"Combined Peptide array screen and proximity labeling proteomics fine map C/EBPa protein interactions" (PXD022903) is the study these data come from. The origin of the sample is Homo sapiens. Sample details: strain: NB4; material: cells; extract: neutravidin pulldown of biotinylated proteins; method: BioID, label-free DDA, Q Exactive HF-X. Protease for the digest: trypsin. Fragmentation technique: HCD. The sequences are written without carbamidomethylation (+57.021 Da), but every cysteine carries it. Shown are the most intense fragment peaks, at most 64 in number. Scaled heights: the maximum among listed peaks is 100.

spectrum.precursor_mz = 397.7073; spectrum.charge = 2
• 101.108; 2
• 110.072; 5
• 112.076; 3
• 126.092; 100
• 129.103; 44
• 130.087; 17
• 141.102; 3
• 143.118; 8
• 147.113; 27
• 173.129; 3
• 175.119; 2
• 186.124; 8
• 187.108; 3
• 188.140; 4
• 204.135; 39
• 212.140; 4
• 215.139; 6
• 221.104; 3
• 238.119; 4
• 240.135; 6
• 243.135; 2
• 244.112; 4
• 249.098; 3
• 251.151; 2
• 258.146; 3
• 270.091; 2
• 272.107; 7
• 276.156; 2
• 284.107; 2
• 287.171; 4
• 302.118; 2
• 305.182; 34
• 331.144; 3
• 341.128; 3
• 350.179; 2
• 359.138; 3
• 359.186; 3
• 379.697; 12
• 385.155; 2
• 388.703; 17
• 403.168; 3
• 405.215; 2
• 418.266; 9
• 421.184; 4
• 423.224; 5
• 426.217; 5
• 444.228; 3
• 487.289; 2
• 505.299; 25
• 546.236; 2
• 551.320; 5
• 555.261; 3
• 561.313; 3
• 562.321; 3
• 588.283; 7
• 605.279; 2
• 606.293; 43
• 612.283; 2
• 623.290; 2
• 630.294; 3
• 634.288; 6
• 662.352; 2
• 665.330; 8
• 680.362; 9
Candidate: TLSGMASK, 90%
Elemental formula: C32H59N9O12S | Theoretical neutral mass: 793.4004 Da | Precursor mass error: -0.4 ppm | Matched intensity: 30% | Backbone bonds with an ion: 4 of 7 | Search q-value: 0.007 | Source protein: RNA exonuclease 1 homolog (REXO1, Q8N1G1) | Protein positions: 774-781 | Protein's organism: Homo sapiens | Precursor neutral mass: 793.400 Da
What each peak is:
  147.113 y1
  305.182 y3
  215.139 b2
  359.186 b4
  129.103 y1-H2O
  130.087 y1-NH3
  287.171 y3-H2O
  238.119 y5-H2O++
  630.294 b7-H2O
  388.703 p-H2O++
  240.135 int(LSG-H2O)
  258.146 int(LSG)
  101.108 Imm-K